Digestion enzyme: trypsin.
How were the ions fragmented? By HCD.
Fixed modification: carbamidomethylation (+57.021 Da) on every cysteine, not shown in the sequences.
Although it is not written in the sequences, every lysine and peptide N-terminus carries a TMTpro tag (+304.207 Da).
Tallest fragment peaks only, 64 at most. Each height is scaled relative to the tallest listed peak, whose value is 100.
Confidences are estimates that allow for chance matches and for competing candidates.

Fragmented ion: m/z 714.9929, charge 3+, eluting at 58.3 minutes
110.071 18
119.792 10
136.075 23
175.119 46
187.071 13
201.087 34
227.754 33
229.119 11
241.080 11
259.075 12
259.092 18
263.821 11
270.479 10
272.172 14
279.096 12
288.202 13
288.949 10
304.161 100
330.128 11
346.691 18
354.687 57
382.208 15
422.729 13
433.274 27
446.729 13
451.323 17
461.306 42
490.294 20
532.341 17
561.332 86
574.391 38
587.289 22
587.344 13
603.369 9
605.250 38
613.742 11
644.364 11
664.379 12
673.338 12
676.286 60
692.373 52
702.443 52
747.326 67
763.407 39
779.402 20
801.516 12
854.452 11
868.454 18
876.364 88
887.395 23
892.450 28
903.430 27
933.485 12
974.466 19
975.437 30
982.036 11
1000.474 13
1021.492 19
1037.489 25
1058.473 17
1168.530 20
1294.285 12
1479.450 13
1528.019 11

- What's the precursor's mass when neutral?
  2141.957 Da, found by subtracting 1.00728 from the m/z and multiplying the difference by 3.

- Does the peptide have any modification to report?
  Yes, the peptide bears oxidation on M7.

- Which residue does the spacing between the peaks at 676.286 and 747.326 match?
  The gap equals 71.040 and corresponds to alanine (A), which has a residue mass of 71.037.

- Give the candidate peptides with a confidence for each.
  QQMAEEM[+15.9949]VEAAGEDER, probability 99%

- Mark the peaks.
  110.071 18 unknown
119.792 10 unknown
136.075 23 unknown
175.119 46 y1
187.071 13 GE internal
201.087 34 AE internal
227.754 33 unknown
229.119 11 VE internal
241.080 11 EE-H2O internal
259.075 12 unknown
259.092 18 EE internal
263.821 11 unknown
270.479 10 unknown
272.172 14 unknown
279.096 12 unknown
288.202 13 unknown
288.949 10 unknown
304.161 100 y2
330.128 11 AEE internal
346.691 18 unknown
354.687 57 unknown
382.208 15 unknown
422.729 13 unknown
433.274 27 b1
446.729 13 unknown
451.323 17 unknown
461.306 42 unknown
490.294 20 unknown
532.341 17 unknown
561.332 86 b2
574.391 38 unknown
587.289 22 unknown
587.344 13 unknown
603.369 9 unknown
605.250 38 y5
613.742 11 unknown
644.364 11 unknown
664.379 12 a3
673.338 12 unknown
676.286 60 y6
692.373 52 b3
702.443 52 unknown
747.326 67 y7
763.407 39 b4
779.402 20 unknown
801.516 12 unknown
854.452 11 unknown
868.454 18 unknown
876.364 88 y8
887.395 23 unknown
892.450 28 b5
903.430 27 unknown
933.485 12 unknown
974.466 19 unknown
975.437 30 y9
982.036 11 unknown
1000.474 13 unknown
1021.492 19 b6
1037.489 25 unknown
1058.473 17 y10-CH4SO
1168.530 20 b7
1294.285 12 unknown
1479.450 13 unknown
1528.019 11 unknown

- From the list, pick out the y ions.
  y1, y2, y5, y6, y7, y8 and y9.